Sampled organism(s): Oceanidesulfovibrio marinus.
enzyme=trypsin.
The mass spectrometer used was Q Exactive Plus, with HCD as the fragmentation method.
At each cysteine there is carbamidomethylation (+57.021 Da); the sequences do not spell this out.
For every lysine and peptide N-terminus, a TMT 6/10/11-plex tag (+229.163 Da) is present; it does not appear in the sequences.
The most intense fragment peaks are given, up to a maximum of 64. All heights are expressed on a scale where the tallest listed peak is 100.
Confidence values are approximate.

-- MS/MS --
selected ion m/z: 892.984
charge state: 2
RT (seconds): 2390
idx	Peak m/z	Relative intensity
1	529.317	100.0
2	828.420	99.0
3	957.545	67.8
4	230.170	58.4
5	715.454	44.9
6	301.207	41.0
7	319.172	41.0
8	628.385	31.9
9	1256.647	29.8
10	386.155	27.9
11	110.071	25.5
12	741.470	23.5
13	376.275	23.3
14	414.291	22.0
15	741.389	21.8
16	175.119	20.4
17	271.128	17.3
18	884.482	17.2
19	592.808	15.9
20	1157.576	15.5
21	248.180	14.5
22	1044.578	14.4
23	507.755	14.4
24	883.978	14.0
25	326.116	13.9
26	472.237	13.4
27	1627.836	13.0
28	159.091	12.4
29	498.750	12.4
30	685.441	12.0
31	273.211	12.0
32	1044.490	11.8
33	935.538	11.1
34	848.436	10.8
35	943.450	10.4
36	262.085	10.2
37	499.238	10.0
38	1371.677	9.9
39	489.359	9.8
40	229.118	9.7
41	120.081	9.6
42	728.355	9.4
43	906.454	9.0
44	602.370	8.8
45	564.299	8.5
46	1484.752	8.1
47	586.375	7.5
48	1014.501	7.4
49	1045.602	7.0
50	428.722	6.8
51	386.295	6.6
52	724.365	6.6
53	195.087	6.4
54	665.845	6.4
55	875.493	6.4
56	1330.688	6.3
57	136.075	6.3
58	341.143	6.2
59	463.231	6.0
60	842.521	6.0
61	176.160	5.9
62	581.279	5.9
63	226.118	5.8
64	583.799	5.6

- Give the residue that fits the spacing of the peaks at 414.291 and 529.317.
  Observed 115.026, residue mass 115.027, matched to aspartate (D).

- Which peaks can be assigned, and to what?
  175.119 y1, 319.172 y3, 741.389 y7, 828.420 y8, 943.450 y9, 1044.490 y10, 1157.576 y11, 1256.647 y12, 1371.677 y13, 1484.752 y14, 301.207 b1, 414.291 b2, 529.317 b3, 628.385 b4, 741.470 b5, 842.521 b6, 957.545 b7, 1044.578 b8, 724.365 y7-NH3, 273.211 a1, 386.295 a2, 883.978 precursor-H2O^2, 229.118 internal LD, 230.170 cleaved tag, 884.482 precursor-H2O^2 isotope

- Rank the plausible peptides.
  ALDVLTDSPPVEGSR (confidence 99%)

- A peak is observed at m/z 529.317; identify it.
  Ion: b3. m/z: 529.317. Corresponds to the first 3 residues (ALD), charge 1+.

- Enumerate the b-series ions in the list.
  b1, b2, b3, b4, b5, b6, b7 and b8.

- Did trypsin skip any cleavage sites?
  No site was missed.